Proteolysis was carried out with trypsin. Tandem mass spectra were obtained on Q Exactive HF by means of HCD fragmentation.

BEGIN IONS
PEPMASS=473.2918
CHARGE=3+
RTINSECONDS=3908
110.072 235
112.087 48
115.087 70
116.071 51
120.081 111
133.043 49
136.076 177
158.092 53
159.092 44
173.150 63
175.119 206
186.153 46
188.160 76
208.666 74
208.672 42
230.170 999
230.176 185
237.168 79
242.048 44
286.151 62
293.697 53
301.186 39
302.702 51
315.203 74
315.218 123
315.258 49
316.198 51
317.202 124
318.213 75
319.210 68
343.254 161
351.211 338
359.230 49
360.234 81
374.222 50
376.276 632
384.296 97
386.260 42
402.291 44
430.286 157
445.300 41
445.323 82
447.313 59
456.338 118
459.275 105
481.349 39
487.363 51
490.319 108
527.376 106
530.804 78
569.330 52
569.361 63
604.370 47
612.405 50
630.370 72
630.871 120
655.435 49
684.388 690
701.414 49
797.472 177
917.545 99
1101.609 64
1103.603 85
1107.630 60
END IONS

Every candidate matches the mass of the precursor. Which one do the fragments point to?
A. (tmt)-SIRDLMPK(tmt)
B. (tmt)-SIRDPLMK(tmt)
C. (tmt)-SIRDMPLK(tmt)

A

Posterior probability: 98%
Peak identities: 230.170: tag ion, 684.388: b4-NH3+, 376.276: y1+, 351.211: b4++, 797.472: b5-NH3+, 430.286: b2+, 317.202: b1+, 237.168: y2++, 569.361: b3-NH3+, 293.697: b3++, 701.414: b4+, 359.230: y4++, 112.087: imm R-NH3, 604.370: y3+, 402.291: a2+